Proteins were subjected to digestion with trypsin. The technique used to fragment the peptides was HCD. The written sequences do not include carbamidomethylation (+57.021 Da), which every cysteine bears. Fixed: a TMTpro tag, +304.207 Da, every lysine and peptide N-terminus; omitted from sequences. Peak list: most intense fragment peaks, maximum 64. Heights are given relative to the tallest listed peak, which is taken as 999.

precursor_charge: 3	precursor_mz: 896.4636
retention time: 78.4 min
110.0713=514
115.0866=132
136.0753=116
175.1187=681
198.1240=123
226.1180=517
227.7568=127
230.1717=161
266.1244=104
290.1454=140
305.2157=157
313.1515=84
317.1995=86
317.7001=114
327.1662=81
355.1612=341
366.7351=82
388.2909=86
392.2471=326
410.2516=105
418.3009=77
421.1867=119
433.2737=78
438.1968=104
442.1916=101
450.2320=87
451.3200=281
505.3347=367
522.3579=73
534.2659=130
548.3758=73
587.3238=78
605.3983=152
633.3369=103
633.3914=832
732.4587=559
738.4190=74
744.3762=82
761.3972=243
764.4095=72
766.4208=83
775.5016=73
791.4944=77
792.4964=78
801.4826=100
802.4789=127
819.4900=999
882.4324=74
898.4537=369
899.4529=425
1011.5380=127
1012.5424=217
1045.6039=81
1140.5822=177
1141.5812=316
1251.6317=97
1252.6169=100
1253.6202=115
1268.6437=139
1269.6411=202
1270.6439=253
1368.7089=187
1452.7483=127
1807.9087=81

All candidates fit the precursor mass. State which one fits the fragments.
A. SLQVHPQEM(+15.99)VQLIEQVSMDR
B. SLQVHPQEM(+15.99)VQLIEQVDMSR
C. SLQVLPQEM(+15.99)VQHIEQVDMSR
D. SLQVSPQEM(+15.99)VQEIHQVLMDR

SLQVSPQEM(+15.99)VQEIHQVLMDR, listed as D. b and y ions matched to peaks: 7 for A, 5 for B, 5 for C and 15 for D.

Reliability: secure
Fragment annotation: y1 175.1187 | y2 290.1454 | y3 421.1867 | y4 534.2659 | y5 633.3369 | y6 761.3972 | y7 898.4537 | y8 1011.5380 | y9 1140.5822 | y10 1268.6437 | b1 392.2471 | b2 505.3347 | b3 633.3914 | b4 732.4587 | b5 819.4900 | y6-NH3 744.3762 | b5-H2O 801.4826 | a3 605.3983 | a5 791.4944 | PQ-CO internal 198.1240 | PQ internal 226.1180 | HQ internal 266.1244 | SPQ internal 313.1515 | PQE internal 355.1612 | SPQE internal 442.1916 | imm H 110.0713 | intact tag 305.2157 | a5 iso1 792.4964 | y10 iso1 1269.6411 | y10 iso2 1270.6439